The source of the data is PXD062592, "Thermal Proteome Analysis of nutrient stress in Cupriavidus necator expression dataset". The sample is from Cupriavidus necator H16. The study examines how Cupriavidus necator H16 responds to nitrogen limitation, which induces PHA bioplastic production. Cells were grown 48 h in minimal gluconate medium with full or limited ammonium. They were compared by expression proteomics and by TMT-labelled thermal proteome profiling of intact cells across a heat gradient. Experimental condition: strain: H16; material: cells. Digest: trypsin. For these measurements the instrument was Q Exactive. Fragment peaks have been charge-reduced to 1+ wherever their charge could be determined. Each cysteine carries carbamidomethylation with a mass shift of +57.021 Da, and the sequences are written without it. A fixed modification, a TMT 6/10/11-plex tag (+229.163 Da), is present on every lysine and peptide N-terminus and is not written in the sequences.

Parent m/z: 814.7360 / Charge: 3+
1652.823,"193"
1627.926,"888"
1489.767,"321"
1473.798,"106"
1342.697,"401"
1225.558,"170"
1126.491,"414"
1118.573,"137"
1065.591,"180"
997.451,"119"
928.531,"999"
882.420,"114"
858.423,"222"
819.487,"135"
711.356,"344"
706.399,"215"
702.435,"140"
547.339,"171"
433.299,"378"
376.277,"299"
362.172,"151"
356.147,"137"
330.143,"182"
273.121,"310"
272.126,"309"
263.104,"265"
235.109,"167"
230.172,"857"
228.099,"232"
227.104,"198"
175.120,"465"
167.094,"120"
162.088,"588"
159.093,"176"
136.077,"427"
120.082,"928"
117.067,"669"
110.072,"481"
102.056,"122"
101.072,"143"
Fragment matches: {"175.12": "y1", "711.36": "y7", "858.42": "y8", "1118.57": "y10", "882.42": "b6", "997.45": "b7", "1126.49": "b8", "1225.56": "b9", "272.13": "internal PSS", "102.06": "E immonium", "110.07": "H immonium", "120.08": "F immonium", "230.17": "whole tag"}
Possible identities:
#1 EFGFGDDEVVFLFPSSGHAR - highly likely
Precursor error: +0.3 ppm | Explained intensity: 36% | Source protein: Glycosyltransferase (H16_A0901, Q0KD74) | Order taken from the database: E1-D6, F11-L12, P14-A19